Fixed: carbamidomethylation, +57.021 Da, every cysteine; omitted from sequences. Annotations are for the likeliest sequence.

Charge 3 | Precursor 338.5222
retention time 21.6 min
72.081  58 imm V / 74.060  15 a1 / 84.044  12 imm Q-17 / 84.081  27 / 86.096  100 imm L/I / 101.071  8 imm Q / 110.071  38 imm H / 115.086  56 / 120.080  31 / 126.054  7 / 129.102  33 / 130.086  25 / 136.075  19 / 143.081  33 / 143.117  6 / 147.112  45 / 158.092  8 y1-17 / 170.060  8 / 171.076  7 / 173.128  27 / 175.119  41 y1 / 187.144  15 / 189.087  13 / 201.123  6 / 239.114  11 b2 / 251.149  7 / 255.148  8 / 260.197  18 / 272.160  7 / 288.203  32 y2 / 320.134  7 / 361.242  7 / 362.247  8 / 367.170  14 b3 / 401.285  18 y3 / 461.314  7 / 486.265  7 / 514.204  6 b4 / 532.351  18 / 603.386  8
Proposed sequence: THQM[+15.9949]VLLR
Match confidence: 0.99
Modified residues: oxidation on M4
Chemical formula: C43H76N14O12S
Precursor mass error: -4.0 ppm
Explained intensity: 44%
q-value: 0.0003
Protein: Nuclear pore complex protein Nup107 (NUP107, P57740)
Location: 843-850
Observed mass: 1012.545 Da
Order taken from the database: T1-H2

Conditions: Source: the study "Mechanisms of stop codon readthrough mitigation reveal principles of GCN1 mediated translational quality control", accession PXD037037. The study covers Caenorhabditis elegans and Homo sapiens. Proteolytic enzyme: trypsin. Instrument: Q Exactive HF, HCD.